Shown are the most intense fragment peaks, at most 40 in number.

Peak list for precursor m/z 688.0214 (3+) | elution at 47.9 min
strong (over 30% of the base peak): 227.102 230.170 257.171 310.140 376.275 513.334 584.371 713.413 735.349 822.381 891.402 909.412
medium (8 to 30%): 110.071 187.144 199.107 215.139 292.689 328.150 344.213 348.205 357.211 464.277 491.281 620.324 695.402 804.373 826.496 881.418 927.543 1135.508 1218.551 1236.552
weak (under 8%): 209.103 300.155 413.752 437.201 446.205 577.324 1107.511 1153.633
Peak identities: 110.071 (Imm-H), 187.144 (int TL-CO), 199.107 (int PE-CO), 209.103 (int AH), 215.139 (int TL), 227.102 (int PE), 230.170 (whole tag), 257.171 (y2++), 292.689 (y3++), 310.140 (int PET-H2O), 328.150 (int PET), 344.213 (b1), 348.205 (y4-H2O++), 357.211 (y4++), 376.275 (y1), 413.752 (y5++), 464.277 (y6++), 491.281 (b2), 513.334 (y2), 577.324 (y8++), 584.371 (y3), 620.324 (b3), 695.402 (y4-H2O), 713.413 (y4), 735.349 (b4), 804.373 (b5-H2O), 822.381 (b5), 826.496 (y5), 881.418 (a6), 891.402 (b6-H2O), 909.412 (b6), 927.543 (y6), 1107.511 (a8), 1135.508 (b8), 1153.633 (y8), 1218.551 (b9-H2O), 1236.552 (b9)
Top hit: (+229.16)-NFEDSSPETLEAHK(+229.16) - secure, 99%
Mods: a TMT 6/10/11-plex tag on the N-terminus and a TMT 6/10/11-plex tag on K14; Elemental formula: C84[13C]8H142N20[15N]2O31; Calculated mass: 2061.0420 Da; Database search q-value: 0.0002; Measured neutral mass: 2061.042 Da; Order not shown by the fragments: P7-E8

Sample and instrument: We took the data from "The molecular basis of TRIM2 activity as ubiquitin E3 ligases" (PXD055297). Organisms in this study: Homo sapiens and Mus musculus. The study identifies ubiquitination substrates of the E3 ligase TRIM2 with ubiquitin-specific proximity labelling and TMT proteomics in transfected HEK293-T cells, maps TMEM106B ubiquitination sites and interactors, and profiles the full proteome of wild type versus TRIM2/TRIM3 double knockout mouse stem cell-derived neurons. Sample conditions: method: TMT isobaric labelling, high pH reversed-phase fractionation, nanoLC-MS/MS DDA; fraction: fraction 7. Proteolysis: trypsin. Fragmented by HCD.